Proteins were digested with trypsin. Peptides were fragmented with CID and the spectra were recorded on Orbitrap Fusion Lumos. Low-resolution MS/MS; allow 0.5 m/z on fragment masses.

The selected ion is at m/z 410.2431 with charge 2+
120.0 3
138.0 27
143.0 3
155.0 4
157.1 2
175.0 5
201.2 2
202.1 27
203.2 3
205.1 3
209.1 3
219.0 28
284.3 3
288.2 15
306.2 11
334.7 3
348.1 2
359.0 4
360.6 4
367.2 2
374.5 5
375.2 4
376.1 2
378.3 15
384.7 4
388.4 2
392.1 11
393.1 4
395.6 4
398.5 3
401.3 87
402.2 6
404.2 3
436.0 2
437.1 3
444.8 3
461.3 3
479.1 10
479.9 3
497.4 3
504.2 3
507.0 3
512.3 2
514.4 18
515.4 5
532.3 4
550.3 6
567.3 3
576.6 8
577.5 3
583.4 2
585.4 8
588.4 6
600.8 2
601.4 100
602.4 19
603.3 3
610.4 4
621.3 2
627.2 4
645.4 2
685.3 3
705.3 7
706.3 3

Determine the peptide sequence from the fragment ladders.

With a charge of 2+, the precursor at m/z 410.2431 amounts to 818.472 Da as a neutral molecule.

Series: y; read from: C-terminus; start: water plus a proton (19.018):
y2 288.2: +269.2 = perhaps L/I + R (order unknown)
y4 514.4: +226.2 = perhaps E + P, or L/I + L/I (order unknown)
y5 601.4: +87.0 = S
Step from the final y ion to the whole peptide (MH+): 218.1 = perhaps A + F, or A + M(+15.99), or M + S (order unknown)

Take a proton (1.007) as the start and read the b series from the N-terminus:
b2 219.0: +218.0 = perhaps A + F, or A + M(+15.99), or M + S (order unknown)
b3 306.2: +87.2 = S
b5 532.3: +226.1 = perhaps E + P, or L/I + L/I (order unknown)
b6 645.4: +113.1 = L/I
Remainder from the last b ion to MH+ minus water: 156.1 = R

That gives {218.0}S{226.1}LR; these steps do not settle the rest. Any L could be I.

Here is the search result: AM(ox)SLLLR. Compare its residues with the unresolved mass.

AM(ox) accounts for the 218.0 gap (calc. 218.073).
LL accounts for the 226.1 gap (calc. 226.168).
Calculated mass 818.468 Da; observed 818.472 Da.

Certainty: 0.99
Labelled peaks:
* 202.1 = b2-NH3
* 219.0 = b2
* 288.2 = y2
* 306.2 = b3
* 497.4 = y4-NH3
* 514.4 = y4
* 515.4 = y4 isotope
* 532.3 = b5
* 583.4 = y5-H2O
* 601.4 = y5
* 602.4 = y5 isotope
* 645.4 = b6